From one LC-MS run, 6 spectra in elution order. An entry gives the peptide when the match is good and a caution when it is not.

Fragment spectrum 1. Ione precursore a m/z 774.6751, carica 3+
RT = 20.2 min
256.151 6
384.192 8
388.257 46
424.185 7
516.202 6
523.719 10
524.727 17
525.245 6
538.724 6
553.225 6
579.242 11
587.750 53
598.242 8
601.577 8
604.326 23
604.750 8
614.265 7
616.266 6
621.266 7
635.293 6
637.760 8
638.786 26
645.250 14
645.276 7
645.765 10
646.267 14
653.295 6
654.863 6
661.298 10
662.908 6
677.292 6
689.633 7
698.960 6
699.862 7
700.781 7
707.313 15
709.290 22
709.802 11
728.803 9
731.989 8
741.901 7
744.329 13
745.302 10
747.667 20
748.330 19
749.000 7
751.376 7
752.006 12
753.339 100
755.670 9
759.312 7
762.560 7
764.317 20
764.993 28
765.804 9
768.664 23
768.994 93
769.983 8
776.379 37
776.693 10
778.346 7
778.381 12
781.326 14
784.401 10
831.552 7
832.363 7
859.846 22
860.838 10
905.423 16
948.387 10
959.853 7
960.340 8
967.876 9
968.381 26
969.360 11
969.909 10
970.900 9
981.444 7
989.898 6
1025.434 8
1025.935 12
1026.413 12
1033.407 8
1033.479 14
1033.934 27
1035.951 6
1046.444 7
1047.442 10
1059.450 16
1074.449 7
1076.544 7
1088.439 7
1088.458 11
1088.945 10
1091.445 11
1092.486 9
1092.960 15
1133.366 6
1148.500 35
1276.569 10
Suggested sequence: (fo)-KDQGGYTMHQDQEGDTDAGLK (45%)
Marked peaks: 388.26 -> y(4) | 523.72 -> b(9)++ | 579.24 -> b(10)-NH3++ | 587.75 -> b(10)++ | 604.33 -> y(6) | 638.79 -> y(12)++ | 645.28 -> b(11)++ | 677.29 -> b(6) | 700.78 -> b(12)-NH3++ | 707.31 -> y(13)++ | 709.29 -> b(12)++ | 764.32 -> y(14)-NH3++ | 768.66 -> parent-H2O+++ | 768.99 -> parent-NH3+++ | 776.38 -> y(8) | 778.35 -> b(7) | 859.85 -> b(15)++ | 905.42 -> y(9) | 967.88 -> b(17)++ | 1025.94 -> y(19)++ | 1033.48 -> y(10) | 1046.44 -> b(9) | 1074.45 -> y(20)-H2O++ | 1088.44 -> b(20)++ | 1088.95 -> b(20)++ 13C | 1148.50 -> y(11) | 1276.57 -> y(12)

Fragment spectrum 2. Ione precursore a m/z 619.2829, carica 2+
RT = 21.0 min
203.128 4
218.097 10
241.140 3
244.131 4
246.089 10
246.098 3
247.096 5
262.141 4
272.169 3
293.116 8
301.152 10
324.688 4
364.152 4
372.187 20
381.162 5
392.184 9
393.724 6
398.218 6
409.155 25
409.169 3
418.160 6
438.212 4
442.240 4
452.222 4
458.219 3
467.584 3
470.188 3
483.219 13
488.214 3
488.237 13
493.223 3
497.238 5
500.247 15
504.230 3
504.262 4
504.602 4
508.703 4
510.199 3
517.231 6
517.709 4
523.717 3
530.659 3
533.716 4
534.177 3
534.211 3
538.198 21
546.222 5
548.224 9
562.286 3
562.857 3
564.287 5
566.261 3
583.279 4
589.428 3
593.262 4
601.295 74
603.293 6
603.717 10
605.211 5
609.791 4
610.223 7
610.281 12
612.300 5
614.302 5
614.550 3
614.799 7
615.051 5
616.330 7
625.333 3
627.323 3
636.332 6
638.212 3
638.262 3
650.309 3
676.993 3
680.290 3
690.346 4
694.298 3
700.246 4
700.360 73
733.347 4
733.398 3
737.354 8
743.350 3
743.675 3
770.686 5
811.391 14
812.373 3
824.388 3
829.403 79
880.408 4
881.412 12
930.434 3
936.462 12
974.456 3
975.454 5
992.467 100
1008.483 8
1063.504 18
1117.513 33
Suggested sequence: C(pam)AYEVTQAN(-nh3)GK (75%)
Marked peaks: 218.10 -> a(2) | 246.09 -> b(2) | 301.15 -> y(3) | 364.15 -> internal AYE | 372.19 -> y(4) | 381.16 -> a(3) | 392.18 -> internal YEV | 409.16 -> b(3) | 483.22 -> y(5)-NH3 | 500.25 -> y(5) | 510.20 -> a(4) | 538.20 -> b(4) | 583.28 -> y(6)-H2O | 601.30 -> y(6) | 610.28 -> parent-H2O++ | 700.36 -> y(7) | 811.39 -> y(8)-H2O | 812.37 -> y(8)-NH3 | 829.40 -> y(8) | 974.46 -> y(9)-H2O | 975.45 -> y(9)-NH3 | 992.47 -> y(9) | 1063.50 -> y(10)

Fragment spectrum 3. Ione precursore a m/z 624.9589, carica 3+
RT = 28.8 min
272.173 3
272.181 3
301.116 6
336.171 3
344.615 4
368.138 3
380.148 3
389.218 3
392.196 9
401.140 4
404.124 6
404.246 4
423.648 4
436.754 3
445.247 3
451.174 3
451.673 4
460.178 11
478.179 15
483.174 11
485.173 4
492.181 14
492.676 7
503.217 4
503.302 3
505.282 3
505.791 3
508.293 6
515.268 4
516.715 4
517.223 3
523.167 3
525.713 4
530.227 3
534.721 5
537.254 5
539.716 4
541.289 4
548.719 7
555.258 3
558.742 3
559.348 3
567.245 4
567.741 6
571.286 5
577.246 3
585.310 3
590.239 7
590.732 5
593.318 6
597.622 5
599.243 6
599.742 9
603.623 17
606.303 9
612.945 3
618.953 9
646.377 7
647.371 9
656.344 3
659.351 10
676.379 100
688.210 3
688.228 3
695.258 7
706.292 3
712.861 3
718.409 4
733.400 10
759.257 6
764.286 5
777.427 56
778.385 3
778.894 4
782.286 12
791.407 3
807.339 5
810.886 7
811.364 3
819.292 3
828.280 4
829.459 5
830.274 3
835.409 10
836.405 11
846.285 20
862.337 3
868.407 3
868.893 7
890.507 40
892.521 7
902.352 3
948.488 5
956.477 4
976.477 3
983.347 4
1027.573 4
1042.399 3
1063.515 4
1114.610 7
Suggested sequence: HN(deam)NC(pam)M(ox)ASHLTPAVYAR (95%)
Calculated mass: 1871.8407 Da
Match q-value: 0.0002
Order not fixed by the main ion series: N3-M5, P11-A12, V13-R16
Marked peaks: 344.62 -> b(5)++ | 389.22 -> y(7)++ | 392.20 -> y(3)-NH3 | 404.12 -> internal N(deam)NC(pam) | 423.65 -> b(7)++ | 436.75 -> y(8)-H2O++ | 483.17 -> b(8)-H2O++ | 492.18 -> b(8)++ | 505.28 -> y(9)-H2O++ | 508.29 -> y(4) | 523.17 -> b(4)-H2O | 539.72 -> b(9)-H2O++ | 548.72 -> b(9)++ | 590.24 -> b(10)-H2O++ | 590.73 -> b(10)-NH3++ | 593.32 -> y(11)++ | 599.24 -> b(10)++ | 603.62 -> parent-CH4SO+++ | 618.95 -> parent-H2O+++ | 659.35 -> y(6)-NH3 | 676.38 -> y(6) | 688.21 -> b(5) | 695.26 -> b(6)-CH4SO | 759.26 -> b(6) | 777.43 -> y(7) | 782.29 -> b(7)-CH4SO | 810.89 -> y(14)++ | 828.28 -> b(7)-H2O | 836.41 -> y(15)-CH4SO++ | 846.29 -> b(7) | 868.41 -> y(15)++ | 890.51 -> y(8) | 983.35 -> b(8) | 1027.57 -> y(9) | 1114.61 -> y(10)

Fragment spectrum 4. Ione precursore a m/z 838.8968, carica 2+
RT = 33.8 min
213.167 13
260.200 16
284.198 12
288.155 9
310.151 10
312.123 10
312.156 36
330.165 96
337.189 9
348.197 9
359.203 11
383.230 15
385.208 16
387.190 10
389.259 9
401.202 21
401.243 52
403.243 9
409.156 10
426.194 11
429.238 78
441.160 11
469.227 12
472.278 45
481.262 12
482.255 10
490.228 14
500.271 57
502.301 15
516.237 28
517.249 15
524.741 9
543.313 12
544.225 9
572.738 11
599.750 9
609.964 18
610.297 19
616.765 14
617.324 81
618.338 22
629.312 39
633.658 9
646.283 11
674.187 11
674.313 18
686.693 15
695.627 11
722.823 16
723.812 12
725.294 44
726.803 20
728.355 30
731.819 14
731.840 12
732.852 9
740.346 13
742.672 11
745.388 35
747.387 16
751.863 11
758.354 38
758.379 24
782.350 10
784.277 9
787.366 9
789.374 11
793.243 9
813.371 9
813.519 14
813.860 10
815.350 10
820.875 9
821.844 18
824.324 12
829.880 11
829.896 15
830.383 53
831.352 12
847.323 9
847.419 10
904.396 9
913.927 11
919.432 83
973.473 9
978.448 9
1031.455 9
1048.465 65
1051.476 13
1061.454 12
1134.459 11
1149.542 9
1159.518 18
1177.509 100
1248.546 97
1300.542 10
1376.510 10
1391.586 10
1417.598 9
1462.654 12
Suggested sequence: LTDVAEEC(pam)QN(deam)NQLK (90%)
Calculated mass: 1675.7723 Da
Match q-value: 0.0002
Order not fixed by the main ion series: N11-Q12, L13-K14
Marked peaks: 260.20 -> y(2) | 312.16 -> b(3)-H2O | 330.17 -> b(3) | 387.19 -> internal TDVA | 429.24 -> b(4) | 472.28 -> a(5) | 482.26 -> b(5)-H2O | 500.27 -> b(5) | 502.30 -> y(4) | 516.24 -> y(8)-NH3++ | 524.74 -> y(8)++ | 617.32 -> y(5) | 629.31 -> b(6) | 674.31 -> y(11)++ | 722.82 -> y(12)-H2O++ | 728.36 -> y(6)-NH3 | 731.82 -> y(12)++ | 740.35 -> b(7)-H2O | 745.39 -> y(6) | 758.35 -> b(7) | 782.35 -> y(13)++ | 829.90 -> parent-H2O++ | 830.38 -> parent-NH3++ | 919.43 -> y(7) | 1031.46 -> y(8)-NH3 | 1048.47 -> y(8) | 1159.52 -> y(9)-H2O | 1177.51 -> y(9) | 1248.55 -> y(10) | 1417.60 -> b(12) | 1462.65 -> y(12)

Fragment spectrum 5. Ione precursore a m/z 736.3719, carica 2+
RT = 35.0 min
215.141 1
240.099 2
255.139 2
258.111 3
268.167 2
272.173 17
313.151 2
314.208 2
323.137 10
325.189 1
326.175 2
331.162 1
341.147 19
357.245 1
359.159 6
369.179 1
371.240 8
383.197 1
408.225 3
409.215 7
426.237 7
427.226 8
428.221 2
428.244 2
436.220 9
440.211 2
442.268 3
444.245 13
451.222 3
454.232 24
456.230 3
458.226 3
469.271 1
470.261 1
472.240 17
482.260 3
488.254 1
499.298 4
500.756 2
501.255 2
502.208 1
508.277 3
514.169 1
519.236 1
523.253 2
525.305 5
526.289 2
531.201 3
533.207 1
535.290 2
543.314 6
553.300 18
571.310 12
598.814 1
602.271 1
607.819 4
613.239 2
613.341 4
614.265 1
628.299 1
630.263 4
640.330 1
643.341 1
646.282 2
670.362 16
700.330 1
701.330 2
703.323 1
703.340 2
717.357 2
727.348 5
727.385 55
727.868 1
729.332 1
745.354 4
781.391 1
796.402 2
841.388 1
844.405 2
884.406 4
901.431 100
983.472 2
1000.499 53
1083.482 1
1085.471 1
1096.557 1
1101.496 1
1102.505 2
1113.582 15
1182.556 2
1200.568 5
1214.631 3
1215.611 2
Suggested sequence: EGATLVC(pam)GGNQVPR (99%)
Calculated mass: 1470.7249 Da
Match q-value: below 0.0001
Order not fixed by the main ion series: E1-G2, P13-R14
Marked peaks: 240.10 -> b(3)-H2O | 258.11 -> b(3) | 272.17 -> y(2) | 314.21 -> internal TLV | 325.19 -> internal QVP | 331.16 -> a(4) | 341.15 -> b(4)-H2O | 359.16 -> b(4) | 371.24 -> y(3) | 444.25 -> a(5) | 451.22 -> y(8)++ | 454.23 -> b(5)-H2O | 472.24 -> b(5) | 488.25 -> internal TLVC(pam) | 499.30 -> y(4) | 500.76 -> y(9)++ | 501.26 -> y(9)++ 13C | 543.31 -> a(6) | 553.30 -> b(6)-H2O | 571.31 -> b(6) | 598.81 -> y(11)-H2O++ | 607.82 -> y(11)++ | 613.34 -> y(5) | 643.34 -> y(12)++ | 670.36 -> y(6) | 717.36 -> a(7) | 727.35 -> b(7)-H2O | 727.39 -> y(7) | 745.35 -> b(7) | 841.39 -> b(9)-H2O | 884.41 -> y(8)-NH3 | 901.43 -> y(8) | 983.47 -> y(9)-NH3 | 1000.50 -> y(9) | 1083.48 -> b(11)-H2O | 1096.56 -> y(10)-NH3 | 1101.50 -> b(11) | 1113.58 -> y(10) | 1182.56 -> b(12)-H2O | 1200.57 -> b(12) | 1214.63 -> y(11)

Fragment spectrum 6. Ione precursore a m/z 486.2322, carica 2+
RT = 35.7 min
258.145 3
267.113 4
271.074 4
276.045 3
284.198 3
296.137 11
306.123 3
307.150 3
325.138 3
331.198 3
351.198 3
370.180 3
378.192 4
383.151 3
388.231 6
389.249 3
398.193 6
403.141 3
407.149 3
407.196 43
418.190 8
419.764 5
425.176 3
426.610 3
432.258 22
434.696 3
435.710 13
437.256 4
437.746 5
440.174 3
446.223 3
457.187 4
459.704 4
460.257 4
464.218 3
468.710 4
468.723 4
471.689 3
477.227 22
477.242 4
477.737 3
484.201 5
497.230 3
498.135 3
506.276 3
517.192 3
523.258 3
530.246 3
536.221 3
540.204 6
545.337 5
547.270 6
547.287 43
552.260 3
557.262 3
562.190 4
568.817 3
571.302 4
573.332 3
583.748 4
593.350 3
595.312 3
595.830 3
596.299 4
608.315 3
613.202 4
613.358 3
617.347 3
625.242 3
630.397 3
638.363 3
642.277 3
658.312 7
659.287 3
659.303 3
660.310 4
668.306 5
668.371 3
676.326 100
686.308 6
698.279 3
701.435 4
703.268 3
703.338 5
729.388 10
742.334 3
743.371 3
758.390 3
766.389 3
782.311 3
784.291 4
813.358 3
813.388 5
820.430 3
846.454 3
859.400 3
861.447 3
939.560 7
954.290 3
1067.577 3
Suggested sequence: TGHEDGTVR (99%)
Calculated mass: 970.4468 Da
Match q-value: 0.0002
Order not fixed by the main ion series: G6-T7, V8-R9
Marked peaks: 258.15 -> internal GTV | 296.14 -> b(3) | 398.19 -> y(7)-H2O++ | 407.20 -> y(7)++ | 425.18 -> b(4) | 432.26 -> y(4) | 435.71 -> y(8)++ | 477.23 -> parent-H2O++ | 540.20 -> b(5) | 547.29 -> y(5) | 658.31 -> y(6)-H2O | 659.30 -> y(6)-NH3 | 676.33 -> y(6) | 698.28 -> b(7) | 813.39 -> y(7)

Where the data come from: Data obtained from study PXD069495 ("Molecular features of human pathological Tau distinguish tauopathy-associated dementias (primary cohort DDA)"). The sample was sourced from Homo sapiens. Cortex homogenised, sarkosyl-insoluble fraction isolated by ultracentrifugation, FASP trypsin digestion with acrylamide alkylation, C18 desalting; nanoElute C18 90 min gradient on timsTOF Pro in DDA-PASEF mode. Sample details: material: cerebral cortex; clinical group: chronic traumatic encephalopathy; extract: sarkosyl-insoluble fraction. Proteins were digested with trypsin. The mass spectrometer used for acquisition was timsTOF Pro.